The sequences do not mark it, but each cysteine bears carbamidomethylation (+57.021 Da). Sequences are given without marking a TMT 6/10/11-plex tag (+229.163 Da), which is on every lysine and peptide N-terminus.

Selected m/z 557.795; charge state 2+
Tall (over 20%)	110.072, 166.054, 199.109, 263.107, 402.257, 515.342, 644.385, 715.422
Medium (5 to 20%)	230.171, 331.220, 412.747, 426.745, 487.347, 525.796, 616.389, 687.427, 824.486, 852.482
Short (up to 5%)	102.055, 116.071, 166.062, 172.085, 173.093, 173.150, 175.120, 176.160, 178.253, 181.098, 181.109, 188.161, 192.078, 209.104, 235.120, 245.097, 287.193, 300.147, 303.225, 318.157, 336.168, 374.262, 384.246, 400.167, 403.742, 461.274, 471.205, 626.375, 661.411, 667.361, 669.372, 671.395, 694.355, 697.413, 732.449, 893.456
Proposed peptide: TALEAHPM(ox)
Certainty: fairly high, 95%
Formula: C45[13C]4H80N11[15N]O15S
Theoretical neutral mass: 1113.5691 Da
Explained intensity: 93%
Cleavages seen: 7 of 7
Observed mass: 1113.575 Da
Cleavage: one end was not made by the enzyme
Peak annotations: 166.054 = y1 +M(ox), 263.107 = y2 +P, 400.167 = y3 +H, 471.205 = y4 +A, 331.220 = b1 +T, 402.257 = b2 +A, 515.342 = b3 +L, 644.385 = b4 +E, 715.422 = b5 +A, 852.482 = b6 +H, 426.745 = b6^2, 199.109 = y2-64, 245.097 = y2-18, 336.168 = y3-64, 384.246 = b2-18, 626.375 = b4-18, 697.413 = b5-18, 303.225 = a1, 374.262 = a2, 487.347 = a3, 616.389 = a4, 687.427 = a5, 824.486 = a6, 525.796 = precursor-64^2, 181.109 = int. AH-28, 209.104 = int. AH, 235.120 = int. HP, 102.055 = Imm-E, 110.072 = Imm-H, 230.171 = intact tag

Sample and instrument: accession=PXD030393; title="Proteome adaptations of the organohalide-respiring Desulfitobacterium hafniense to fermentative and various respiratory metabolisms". Derived from Desulfitobacterium hafniense DCB-2. Sample details: strain: DCB-2; material: cells; extract: OFF-Gel peptide fraction; fraction: 04. The digestion used trypsin. Instrument = Orbitrap Fusion Lumos; fragmentation = HCD.